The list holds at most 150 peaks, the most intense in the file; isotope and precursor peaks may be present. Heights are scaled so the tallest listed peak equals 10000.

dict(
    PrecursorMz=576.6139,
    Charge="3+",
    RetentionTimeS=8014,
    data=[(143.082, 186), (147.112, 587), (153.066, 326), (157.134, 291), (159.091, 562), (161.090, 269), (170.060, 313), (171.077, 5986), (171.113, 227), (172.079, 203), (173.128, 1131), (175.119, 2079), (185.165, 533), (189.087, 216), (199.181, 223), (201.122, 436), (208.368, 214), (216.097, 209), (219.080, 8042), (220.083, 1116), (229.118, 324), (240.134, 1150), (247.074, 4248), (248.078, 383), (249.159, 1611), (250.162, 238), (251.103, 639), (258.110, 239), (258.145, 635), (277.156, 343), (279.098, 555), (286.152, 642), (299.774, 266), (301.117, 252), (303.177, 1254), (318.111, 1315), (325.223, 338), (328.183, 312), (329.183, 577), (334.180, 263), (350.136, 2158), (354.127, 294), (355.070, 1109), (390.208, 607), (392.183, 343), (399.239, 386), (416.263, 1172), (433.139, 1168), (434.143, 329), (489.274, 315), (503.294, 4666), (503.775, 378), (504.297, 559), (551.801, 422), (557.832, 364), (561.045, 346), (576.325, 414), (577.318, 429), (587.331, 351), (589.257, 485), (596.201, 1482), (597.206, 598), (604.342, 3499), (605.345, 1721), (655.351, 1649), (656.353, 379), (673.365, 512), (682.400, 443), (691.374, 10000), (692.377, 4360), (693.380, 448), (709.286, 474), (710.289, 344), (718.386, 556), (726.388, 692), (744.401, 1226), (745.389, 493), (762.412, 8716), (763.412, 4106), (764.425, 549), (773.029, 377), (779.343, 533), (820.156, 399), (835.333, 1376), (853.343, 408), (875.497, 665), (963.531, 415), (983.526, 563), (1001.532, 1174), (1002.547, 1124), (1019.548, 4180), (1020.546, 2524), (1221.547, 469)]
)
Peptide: DMADYIGSLASTSLQR, probability 99%
Mods: none | Formula: C72H118N20O27S | Monoisotopic mass: 1726.8196 Da | Cleavages seen: 13 of 15 | Protein's organism: Bdellovibrio bacteriovorus | Precursor neutral mass: 1726.820 Da
Peak identities:
161.090	ST-CO internal
171.077	ST-H2O internal
171.113	IG internal
172.079	ST-H2O internal isotope
173.128	SL-CO internal
175.119	y1
189.087	ST internal
201.122	SL internal
219.080	a2
220.083	a2 isotope
240.134	IGS-H2O internal
247.074	b2
248.078	b2 isotope
249.159	YI-CO internal
250.162	YI-CO internal isotope
251.103	DY-CO internal
258.145	IGS internal
277.156	YI internal
279.098	DY internal
286.152	y2-NH3
303.177	y2
318.111	b3
329.183	SLQ internal
350.136	ADY internal
392.183	DYI internal
399.239	y3-NH3
416.263	y3
433.139	b4
434.143	b4 isotope
503.294	y4
504.297	y4 isotope
596.201	b5
597.206	b5 isotope
604.342	y5
605.345	y5 isotope
673.365	y6-H2O
691.374	y6
692.377	y6 isotope
693.380	y6 2nd isotope
709.286	b6
710.289	b6 isotope
744.401	y7-H2O
745.389	y7-NH3
762.412	y7
763.412	y7 isotope
835.333	b8-H2O
853.343	b8
875.497	y8
1001.532	y10-H2O
1019.548	y10
1020.546	y10 isotope

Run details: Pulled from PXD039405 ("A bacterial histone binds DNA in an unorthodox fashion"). The sample: organism: Bdellovibrio bacteriovorus; material: cells; extract: whole cell extract; method: Q Exactive, HCD, 120 min gradient. Digestion protease: trypsin. How were the ions fragmented? By HCD.